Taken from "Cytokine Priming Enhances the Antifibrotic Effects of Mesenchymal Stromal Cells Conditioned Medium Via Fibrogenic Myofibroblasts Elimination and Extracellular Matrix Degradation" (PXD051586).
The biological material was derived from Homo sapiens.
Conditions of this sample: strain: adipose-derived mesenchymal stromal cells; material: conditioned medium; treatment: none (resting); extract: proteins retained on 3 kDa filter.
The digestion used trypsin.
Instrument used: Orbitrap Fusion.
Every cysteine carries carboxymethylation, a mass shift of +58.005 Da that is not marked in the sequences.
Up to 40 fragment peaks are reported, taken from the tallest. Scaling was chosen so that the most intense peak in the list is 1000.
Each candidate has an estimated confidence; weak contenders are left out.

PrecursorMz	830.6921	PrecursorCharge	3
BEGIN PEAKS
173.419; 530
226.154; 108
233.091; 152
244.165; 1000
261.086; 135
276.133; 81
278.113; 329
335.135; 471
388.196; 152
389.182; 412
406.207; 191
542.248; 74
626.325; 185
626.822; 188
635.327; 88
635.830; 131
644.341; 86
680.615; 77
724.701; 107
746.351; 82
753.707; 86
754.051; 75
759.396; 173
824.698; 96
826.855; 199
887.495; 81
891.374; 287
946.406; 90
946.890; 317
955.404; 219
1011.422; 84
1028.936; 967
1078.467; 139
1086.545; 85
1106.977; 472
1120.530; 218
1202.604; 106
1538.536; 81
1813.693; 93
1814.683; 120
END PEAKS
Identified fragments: 244.165 -> y(2); 759.396 -> y(7); 887.495 -> y(8); 1202.604 -> y(11); 746.351 -> y(13)^2; 826.855 -> y(14)^2; 891.374 -> y(15)^2; 955.404 -> y(16)^2; 1028.936 -> y(17)^2; 1078.467 -> y(18)^2; 1106.977 -> y(19)^2; 278.113 -> b(2); 335.135 -> b(3); 226.154 -> y(2)-18; 946.406 -> y(16)-18^2; 946.890 -> y(16)-17^2; 261.086 -> b(2)-17; 824.698 -> parent-18^3; 276.133 -> int FQ
Candidate: YNGVFQECCQAEDKGACLLPK [0.99]
Molecular formula: C105H160N26O38S3 | Calculated monoisotopic mass: 2489.0549 Da | Precursor error: -0.2 ppm | Bonds covered: 11 of 20 | From protein: Albumin (ALB, P02769) | Residues: 184-204 | Organism: Bos taurus | Measured neutral mass: 2489.054 Da | Residues the ladder does not order: Y1-N2, C9-Q10, A11-D13, G15-L19, P20-K21